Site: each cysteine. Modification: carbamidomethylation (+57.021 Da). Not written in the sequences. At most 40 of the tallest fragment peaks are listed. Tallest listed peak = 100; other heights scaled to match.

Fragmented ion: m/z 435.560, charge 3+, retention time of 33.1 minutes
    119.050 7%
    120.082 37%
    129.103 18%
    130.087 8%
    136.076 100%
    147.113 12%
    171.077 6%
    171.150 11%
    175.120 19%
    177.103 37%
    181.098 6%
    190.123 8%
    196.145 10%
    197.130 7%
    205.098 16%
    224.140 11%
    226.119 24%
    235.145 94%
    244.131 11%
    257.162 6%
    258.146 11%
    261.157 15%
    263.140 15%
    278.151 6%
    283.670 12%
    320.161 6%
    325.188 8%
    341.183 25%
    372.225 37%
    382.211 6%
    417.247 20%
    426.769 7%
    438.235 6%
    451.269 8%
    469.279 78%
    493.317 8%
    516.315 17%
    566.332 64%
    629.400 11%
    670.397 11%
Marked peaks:
mz,ion
147.113,y1 +K
372.225,y3 +PQ
469.279,y4 +P
235.145,y4²⁺
566.332,y5 +P
283.670,y5²⁺
263.140,b2 +YV
320.161,b3 +G
129.103,y1-H2O
130.087,y1-NH3
257.162,y2-H2O
258.146,y2-NH3
451.269,y4-H2O
325.188,y6-H2O²⁺
382.211,y7-H2O²⁺
177.103,int(GF-CO)
205.098,int(GF)
226.119,int(PQ)
120.082,imm. F
136.076,imm. Y
Interpretation: YVGFGNTPPPQK [almost certain, 99%]
PTMs: none | Molecular formula: C61H89N15O17 | Monoisotopic mass: 1303.6561 Da | Matched intensity: 73% | Backbone bonds with an ion: 6 of 11 | Protein: ADP-ribosylation factor GTPase-activating protein 1 (ARFGAP1, Q8N6T3)

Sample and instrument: Sampled organism(s): Homo sapiens. The protease here was trypsin. Fragmented by HCD.